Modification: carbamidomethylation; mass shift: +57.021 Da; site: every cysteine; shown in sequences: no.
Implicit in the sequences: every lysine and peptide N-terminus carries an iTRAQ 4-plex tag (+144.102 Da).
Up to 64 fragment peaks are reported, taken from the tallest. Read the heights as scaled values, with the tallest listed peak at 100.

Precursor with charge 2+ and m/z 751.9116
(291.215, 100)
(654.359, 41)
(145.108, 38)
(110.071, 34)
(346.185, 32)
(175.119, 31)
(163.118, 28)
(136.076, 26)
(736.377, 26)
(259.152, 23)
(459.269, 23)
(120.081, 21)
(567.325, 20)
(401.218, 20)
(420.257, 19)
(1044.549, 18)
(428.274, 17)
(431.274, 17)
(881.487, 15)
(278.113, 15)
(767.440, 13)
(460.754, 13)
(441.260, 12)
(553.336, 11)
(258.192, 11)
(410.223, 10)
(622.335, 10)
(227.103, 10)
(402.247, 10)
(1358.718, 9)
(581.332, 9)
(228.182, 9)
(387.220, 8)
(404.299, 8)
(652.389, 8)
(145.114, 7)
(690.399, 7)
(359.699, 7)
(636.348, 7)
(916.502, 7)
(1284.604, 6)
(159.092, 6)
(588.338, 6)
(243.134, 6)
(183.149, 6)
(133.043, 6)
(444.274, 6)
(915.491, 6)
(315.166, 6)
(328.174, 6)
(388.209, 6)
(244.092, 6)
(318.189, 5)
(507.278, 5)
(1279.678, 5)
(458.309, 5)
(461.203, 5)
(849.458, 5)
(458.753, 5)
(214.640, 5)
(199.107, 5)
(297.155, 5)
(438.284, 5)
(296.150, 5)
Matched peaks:
y(1): 291.215
y(4): 654.359
tag ion: 145.108
b(2): 346.185
imm. Y: 136.076
b(5): 736.377
b(1): 259.152
b(3): 459.269
imm. F: 120.081
y(3): 567.325
y(2): 420.257
y(7): 1044.549
a(3): 431.274
y(6): 881.487
int. YN: 278.113
y(5): 767.440
b(3)-H2O: 441.260
b(4): 622.335
y(2)-H2O: 402.247
y(4)-H2O: 636.348
int. NIS: 315.166
b(2)-H2O: 328.174
a(2): 318.189
b(6): 849.458
int. NIS-H2O: 297.155
Likeliest peptide: NSIYNISFEK
Conf.: very high
Modified residues: only the fixed ones | Precursor mass error: +4.4 ppm | Matched intensity: 58% | Observed mass: 1501.809 Da

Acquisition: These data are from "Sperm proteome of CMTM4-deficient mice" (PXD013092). The sample was sourced from Mus musculus. The sample: material: sperm; itraq mix: Cmtm4 knockout and wild type. The proteins were cleaved with trypsin. Instrument of acquisition: Q Exactive.